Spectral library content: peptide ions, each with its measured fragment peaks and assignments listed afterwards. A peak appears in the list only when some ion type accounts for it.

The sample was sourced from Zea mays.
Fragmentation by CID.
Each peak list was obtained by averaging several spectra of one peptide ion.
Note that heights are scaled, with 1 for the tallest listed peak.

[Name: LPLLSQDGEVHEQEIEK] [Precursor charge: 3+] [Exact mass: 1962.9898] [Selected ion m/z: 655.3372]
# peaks
mz:324.221 int:0.313 <b3> / mz:444.202 int:0.091 <int LSQD> / mz:506.248 int:0.137 <y8²⁺> / mz:617.634 int:1.000 <y16³⁺>
mz:646.333 int:0.170 <y5> / mz:649.654 int:0.078 <p-NH3³⁺> / mz:712.327 int:0.199 <y12-NH3²⁺> / mz:720.823 int:0.251 <y12²⁺>
mz:755.335 int:0.170 <y13-H2O²⁺> / mz:764.335 int:0.663 <y13²⁺> / mz:775.372 int:0.230 <y6> / mz:788.376 int:0.104 <b14²⁺>
mz:820.880 int:0.664 <y14²⁺> / mz:877.428 int:0.407 <y15²⁺> / mz:912.437 int:0.166 <y7> / mz:925.944 int:0.251 <y16²⁺>
mz:1312.594 int:0.084 <y11>
//
Reliability: 99%